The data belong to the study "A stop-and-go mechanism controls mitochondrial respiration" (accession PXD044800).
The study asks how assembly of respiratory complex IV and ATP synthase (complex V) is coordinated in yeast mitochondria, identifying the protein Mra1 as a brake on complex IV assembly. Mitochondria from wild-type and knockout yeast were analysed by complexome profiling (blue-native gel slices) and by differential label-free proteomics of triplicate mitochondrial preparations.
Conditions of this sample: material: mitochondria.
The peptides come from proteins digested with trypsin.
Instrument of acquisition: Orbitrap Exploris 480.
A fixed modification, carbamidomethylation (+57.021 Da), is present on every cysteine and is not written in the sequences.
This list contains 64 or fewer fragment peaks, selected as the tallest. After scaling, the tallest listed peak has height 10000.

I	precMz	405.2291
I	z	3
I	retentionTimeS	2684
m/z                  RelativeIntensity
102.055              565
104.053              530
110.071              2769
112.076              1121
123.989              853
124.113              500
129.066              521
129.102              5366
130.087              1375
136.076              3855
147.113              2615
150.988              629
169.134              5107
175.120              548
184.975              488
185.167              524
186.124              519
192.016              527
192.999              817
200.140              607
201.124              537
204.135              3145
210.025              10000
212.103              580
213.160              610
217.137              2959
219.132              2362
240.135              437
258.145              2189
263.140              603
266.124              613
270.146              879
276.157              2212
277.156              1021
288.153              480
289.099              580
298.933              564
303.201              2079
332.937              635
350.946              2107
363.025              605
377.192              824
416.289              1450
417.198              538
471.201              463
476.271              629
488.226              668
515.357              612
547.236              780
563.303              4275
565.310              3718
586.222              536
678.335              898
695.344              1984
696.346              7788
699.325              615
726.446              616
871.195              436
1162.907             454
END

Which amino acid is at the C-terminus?
K (lysine).

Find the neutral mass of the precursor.
1212.665 Da = 3 × (m/z − 1.00728).

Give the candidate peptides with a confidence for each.
1) AKQCPNVLVGK | 99%

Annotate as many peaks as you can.
147.11 y1; 204.14 y2; 303.20 y3; 416.29 y4; 515.36 y5; 726.45 y7; 200.14 b2; 488.23 b4; 699.33 b6; 129.10 y1-H2O; 130.09 y1-NH3; 186.12 y2-H2O; 563.30 y10-NH3^2; 471.20 b4-NH3

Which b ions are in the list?
b2, b4 and b6.

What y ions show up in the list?
y1, y2, y3, y4, y5 and y7.